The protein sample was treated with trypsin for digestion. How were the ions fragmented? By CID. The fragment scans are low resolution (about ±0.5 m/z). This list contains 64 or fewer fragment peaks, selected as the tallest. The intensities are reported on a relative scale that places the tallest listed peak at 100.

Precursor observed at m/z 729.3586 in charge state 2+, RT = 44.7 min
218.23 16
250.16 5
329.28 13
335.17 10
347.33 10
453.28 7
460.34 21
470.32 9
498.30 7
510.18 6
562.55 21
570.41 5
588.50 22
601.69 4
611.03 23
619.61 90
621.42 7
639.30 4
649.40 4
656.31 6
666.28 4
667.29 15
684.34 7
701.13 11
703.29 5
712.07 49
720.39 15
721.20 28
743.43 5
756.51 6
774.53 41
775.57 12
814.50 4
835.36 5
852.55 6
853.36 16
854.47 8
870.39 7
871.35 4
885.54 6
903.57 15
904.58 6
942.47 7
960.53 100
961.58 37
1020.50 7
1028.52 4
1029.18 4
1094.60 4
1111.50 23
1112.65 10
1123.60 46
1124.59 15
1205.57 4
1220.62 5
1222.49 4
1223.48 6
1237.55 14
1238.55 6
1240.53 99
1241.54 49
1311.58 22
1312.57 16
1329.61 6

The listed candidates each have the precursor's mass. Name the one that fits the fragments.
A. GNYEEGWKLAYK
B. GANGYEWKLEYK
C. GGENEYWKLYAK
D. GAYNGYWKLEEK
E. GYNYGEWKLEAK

Choice E, GYNYGEWKLEAK.

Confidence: 0.99
Peaks accounted for:
* 960.53 = y_8+
* 1240.53 = b_10+
* 619.61 = y_10++
* 1241.54 = b_10+ 13C
* 1123.60 = y_9+
* 774.53 = y_6+
* 961.58 = y_8+ 13C
* 721.20 = p-NH3++
* 1111.50 = b_9+
* 1311.58 = b_11+
* 588.50 = y_5+
* 460.34 = y_4+
* 562.55 = y_9++
* 218.23 = y_2+
* 853.36 = b_7-NH3+
* 1312.57 = b_11+ 13C
* 903.57 = y_7+
* 720.39 = p-H2O++
* 1124.59 = y_9+ 13C
* 667.29 = b_6-NH3+
* 1237.55 = y_10+
* 329.28 = y_3-H2O+
* 775.57 = y_6+ 13C
* 701.13 = y_11++
* 335.17 = b_3+
* 1112.65 = b_9+ 13C
* 347.33 = y_3+
* 470.32 = a_4+
* 854.47 = b_7-NH3+ 13C
* 870.39 = b_7+
* 498.30 = b_4+
* 942.47 = y_8-H2O+
* 684.34 = b_6+
* 852.55 = b_7-H2O+
* 904.58 = y_7+ 13C
* 1238.55 = y_10+ 13C
* 1223.48 = b_10-NH3+
* 885.54 = y_7-H2O+
* 756.51 = y_6-H2O+
* 1220.62 = y_10-NH3+
* 570.41 = y_5-H2O+
* 666.28 = b_6-H2O+
* 1222.49 = b_10-H2O+
* 871.35 = b_7+ 13C
* 1094.60 = b_9-NH3+